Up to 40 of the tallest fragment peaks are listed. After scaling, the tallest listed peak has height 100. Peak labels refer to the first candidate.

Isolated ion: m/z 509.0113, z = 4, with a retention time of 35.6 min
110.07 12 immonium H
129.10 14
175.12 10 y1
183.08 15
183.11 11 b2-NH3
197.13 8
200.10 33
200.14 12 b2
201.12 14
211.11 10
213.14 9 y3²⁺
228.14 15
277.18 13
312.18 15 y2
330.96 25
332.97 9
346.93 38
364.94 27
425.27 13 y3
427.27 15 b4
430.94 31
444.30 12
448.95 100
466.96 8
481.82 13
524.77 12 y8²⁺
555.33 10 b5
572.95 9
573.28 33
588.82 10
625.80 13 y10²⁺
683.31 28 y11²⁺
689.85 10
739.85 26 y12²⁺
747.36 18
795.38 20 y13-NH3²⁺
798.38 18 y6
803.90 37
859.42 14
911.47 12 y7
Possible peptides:
#1 KAQVQLDSDHLEEDIHR (prob. 99%)
Mods: none; Molecular formula: C85H137N27O31; Calculated monoisotopic mass: 2031.9974 Da; Precursor error: +9.2 ppm; Intensity explained: 31%; Protein match: Neurofilament medium polypeptide (NEFM, P07197); Precursor neutral mass: 2032.016 Da

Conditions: Sample: Homo sapiens. Ions fragmented via HCD.